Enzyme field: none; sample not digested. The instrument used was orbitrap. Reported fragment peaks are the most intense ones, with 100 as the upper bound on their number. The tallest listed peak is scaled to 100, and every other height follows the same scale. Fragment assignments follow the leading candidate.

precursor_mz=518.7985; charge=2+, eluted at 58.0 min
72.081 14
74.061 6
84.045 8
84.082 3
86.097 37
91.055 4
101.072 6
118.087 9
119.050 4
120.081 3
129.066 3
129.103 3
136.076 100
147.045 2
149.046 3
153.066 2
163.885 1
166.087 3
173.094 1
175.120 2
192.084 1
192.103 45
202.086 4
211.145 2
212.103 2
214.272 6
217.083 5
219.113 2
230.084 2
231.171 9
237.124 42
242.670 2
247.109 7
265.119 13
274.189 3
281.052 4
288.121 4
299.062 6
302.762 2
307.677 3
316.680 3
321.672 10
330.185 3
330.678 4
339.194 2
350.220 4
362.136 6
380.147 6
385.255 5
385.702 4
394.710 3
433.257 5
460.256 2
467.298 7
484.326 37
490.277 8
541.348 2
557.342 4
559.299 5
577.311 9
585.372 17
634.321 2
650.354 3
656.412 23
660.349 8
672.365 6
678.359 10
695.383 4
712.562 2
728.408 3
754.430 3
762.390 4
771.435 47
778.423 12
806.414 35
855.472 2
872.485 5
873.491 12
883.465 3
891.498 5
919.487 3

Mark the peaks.
y1 +V = 118.087 | y2 +L = 231.171 | b3 +RYL = 433.257 | b4 +G = 490.277 | b5 +S = 577.311 | b6 +T = 678.359 | b7 +Q = 806.414 | b8^2+ +L = 460.256 | b5-H2O = 559.299 | b6-H2O = 660.349 | b6-H2O^2+ = 330.678 | b7-H2O^2+ = 394.710 | a7 = 778.423 | imm(V) = 72.081 | imm(T) = 74.061 | imm(Q-NH3) = 84.045 | imm(L/I) = 86.097 | imm(Q) = 101.072 | imm(Y) = 136.076

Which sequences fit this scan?
RYLGSTQLV, fairly high
Another precursor seems to contribute: YTDATPLRV, charge 2, m/z 518.28; its peaks: b2 = 265.119 | y2 = 274.189 | b3 = 380.147 | y4 = 484.326 | y5 = 585.372 | y6 = 656.412 | y7 = 771.435 | y8 = 872.485